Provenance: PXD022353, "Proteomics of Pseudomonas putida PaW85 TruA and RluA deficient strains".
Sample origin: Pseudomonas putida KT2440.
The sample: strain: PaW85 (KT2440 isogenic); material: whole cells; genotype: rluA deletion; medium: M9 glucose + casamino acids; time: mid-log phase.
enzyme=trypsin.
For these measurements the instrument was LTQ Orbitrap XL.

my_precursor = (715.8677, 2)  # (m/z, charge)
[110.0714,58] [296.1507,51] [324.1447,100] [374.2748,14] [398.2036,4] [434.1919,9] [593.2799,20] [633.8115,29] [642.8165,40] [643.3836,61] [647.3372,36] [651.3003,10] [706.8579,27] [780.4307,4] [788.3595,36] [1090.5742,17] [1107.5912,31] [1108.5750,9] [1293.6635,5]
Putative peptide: HWQQAHPGDKVK
How sure: secure
Competing matches: none in contention
PTMs: none
Elemental formula: C64H95N21O17
Share of listed intensity explained: 98%
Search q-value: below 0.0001
From protein: Sulfate ABC transporter (sbp-II, Q88CK9)
Species: Pseudomonas putida
Measured neutral mass: 1429.721 Da
Order not shown by the fragments: Q3-A5, P7-D9
Annotated peaks: 324.1447 (b2), 643.3836 (y6), 110.0714 (Imm-H), 296.1507 (a2), 642.8165 (b11(2+)), 788.3595 (b6), 647.3372 (y11(2+)), 1107.5912 (y10), 633.8115 (b11-H2O(2+)), 706.8579 (precursor-H2O(2+)), 593.2799 (b10(2+)), 1090.5742 (y10-NH3), 374.2748 (y3), 651.3003 (b5), 434.1919 (b3-H2O), 1293.6635 (y11), 780.4307 (y7), 398.2036 (int(PGDK))